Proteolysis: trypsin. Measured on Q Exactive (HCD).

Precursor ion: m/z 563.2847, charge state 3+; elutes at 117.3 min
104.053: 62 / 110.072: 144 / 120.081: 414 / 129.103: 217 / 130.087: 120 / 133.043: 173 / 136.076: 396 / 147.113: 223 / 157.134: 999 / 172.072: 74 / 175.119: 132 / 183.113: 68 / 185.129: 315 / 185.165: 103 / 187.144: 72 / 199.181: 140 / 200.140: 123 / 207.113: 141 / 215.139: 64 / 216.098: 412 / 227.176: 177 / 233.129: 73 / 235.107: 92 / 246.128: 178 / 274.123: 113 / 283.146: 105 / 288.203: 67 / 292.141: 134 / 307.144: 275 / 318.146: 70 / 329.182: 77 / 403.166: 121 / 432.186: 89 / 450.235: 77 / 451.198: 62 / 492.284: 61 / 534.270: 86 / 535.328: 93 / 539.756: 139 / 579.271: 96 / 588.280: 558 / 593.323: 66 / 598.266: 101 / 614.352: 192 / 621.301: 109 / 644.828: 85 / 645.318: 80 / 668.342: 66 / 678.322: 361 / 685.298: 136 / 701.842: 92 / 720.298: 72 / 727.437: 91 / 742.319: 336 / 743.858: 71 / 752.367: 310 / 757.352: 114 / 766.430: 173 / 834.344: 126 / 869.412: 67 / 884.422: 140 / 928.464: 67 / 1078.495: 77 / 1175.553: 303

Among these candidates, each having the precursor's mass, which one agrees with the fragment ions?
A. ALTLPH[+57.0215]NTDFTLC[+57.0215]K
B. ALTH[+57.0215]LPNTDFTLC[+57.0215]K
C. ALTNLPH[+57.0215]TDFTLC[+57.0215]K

C, i.e. ALTNLPH[+57.0215]TDFTLC[+57.0215]K. b and y ion matches: 7 for A, 7 for B and 12 for C.

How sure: 90%
Ion assignments: Imm-H 110.07 | Imm-F 120.08 | y1-H2O 129.10 | y1-NH3 130.09 | Imm-C(cam) 133.04 | y1 147.11 | a2 157.13 | b2 185.13 | int LT-CO 187.14 | int LT 215.14 | int TN 216.10 | int LC[+57.0215]-CO 246.13 | int LC[+57.0215] 274.12 | int PH[+57.0215] 292.14 | y2 307.14 | int LTN 329.18 | y8++ 539.76 | y9-H2O++ 579.27 | y9++ 588.28 | b6-NH3 593.32 | y10++ 644.83 | y5 668.34 | y11++ 701.84 | y12-NH3++ 743.86 | y12++ 752.37 | y7 884.42 | y8 1078.50 | y9 1175.55